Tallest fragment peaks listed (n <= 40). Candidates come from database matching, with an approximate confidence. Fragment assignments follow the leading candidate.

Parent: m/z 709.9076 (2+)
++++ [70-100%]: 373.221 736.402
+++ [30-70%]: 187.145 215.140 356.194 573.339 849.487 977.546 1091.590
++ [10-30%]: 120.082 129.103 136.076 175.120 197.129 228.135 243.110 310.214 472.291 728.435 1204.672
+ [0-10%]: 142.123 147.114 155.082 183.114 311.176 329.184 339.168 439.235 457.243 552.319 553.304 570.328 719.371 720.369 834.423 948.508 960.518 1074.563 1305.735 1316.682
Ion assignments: 175.120 [y1], 373.221 [y3], 472.291 [y4], 573.339 [y5], 736.402 [y6], 849.487 [y7], 977.546 [y8], 1091.590 [y9], 1204.672 [y10], 215.140 [b2], 570.328 [b5], 356.194 [y3-NH3], 719.371 [y6-NH3], 960.518 [y8-NH3], 1074.563 [y9-NH3], 197.129 [b2-H2O], 310.214 [b3-H2O], 552.319 [b5-H2O], 553.304 [b5-NH3], 187.145 [a2], 228.135 [int. IN], 243.110 [int. NQ], 329.184 [int. TIN], 457.243 [int. TINQ], 136.076 [immonium Y]
Candidate sequences:
- ITINQLYTVPTR (confidence 0.99)
PTMs: none | Mass error: +5.4 ppm | Explained intensity: 85% | Bonds covered: 9 of 11 | Measured neutral mass: 1417.801 Da | Cleavage: one end was not made by the enzyme | Residues the ladder does not order: I1-T2, P10-T11

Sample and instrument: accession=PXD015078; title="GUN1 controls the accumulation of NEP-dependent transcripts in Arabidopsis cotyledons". Sample organism: Arabidopsis thaliana. The sample: strain: Col-0; genotype: wild type; material: seedlings (cotyledons); treatment: none (no lincomycin); time: 6 days after sowing; extract: soluble protein fraction. Proteins were proteolysed with trypsin. Instrument of acquisition: Q Exactive.